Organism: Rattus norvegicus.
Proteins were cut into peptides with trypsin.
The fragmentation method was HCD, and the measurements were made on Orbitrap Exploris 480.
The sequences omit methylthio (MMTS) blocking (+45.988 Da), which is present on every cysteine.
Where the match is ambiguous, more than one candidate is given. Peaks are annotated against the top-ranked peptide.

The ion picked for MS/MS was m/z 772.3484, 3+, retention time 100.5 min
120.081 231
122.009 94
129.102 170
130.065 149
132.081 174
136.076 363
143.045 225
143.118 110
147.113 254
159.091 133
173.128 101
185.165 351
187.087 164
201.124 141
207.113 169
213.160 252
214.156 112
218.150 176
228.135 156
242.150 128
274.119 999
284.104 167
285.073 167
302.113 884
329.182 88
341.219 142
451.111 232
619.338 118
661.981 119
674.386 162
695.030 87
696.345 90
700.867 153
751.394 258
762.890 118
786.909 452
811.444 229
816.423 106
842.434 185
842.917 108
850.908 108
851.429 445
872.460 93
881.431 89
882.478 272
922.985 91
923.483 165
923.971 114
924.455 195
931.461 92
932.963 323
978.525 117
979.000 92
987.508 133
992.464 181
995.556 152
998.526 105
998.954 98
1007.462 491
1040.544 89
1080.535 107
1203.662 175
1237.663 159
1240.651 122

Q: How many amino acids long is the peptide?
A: 19 residues long.

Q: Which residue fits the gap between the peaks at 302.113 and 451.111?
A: The gap amounts to 148.998; the matching residue is cysteine (C) with methylthio (MMTS) blocking at residue mass 148.997.

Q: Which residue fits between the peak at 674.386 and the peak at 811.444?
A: The interval measures 137.058 and matches histidine (H), residue mass 137.059.

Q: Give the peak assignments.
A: 147.113 y1 +K, 218.150 y2 +A, 674.386 y6, 811.444 y7 +H, 882.478 y8 +A, 995.556 y9 +L, 1237.663 y11 +NQ, 619.338 y11^2, 700.867 y12^2 +Y, 751.394 y13^2 +T, 786.909 y14^2 +A, 851.429 y15^2 +E, 932.963 y16^2 +Y, 1007.462 y17^2 +C, 302.113 b2 +DW, 451.111 b3 +C, 129.102 y1-18, 201.124 y2-17, 329.182 y3-17, 842.917 y15-17^2, 924.455 y16-17^2, 998.954 y17-17^2, 284.104 b2-18, 274.119 a2, 214.156 int QL-28, 242.150 int QL, 136.076 immonium Y, 159.091 immonium W

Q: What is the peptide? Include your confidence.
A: DWCYEATYNQLAHSIQQAK
Assignment confidence: 0.99
Lower-ranked matches: none in contention

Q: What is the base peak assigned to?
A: m/z 274.119 corresponds to a2, i.e. the first 2 residues (DW), charge 1+, minus CO.

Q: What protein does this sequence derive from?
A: Mitochondrial import inner membrane translocase subunit TIM44 (Timm44, O35094), residues 342 to 360.

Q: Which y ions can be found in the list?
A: y1, y2, y6, y7, y8, y9, y11, y12, y13, y14, y15, y16 and y17.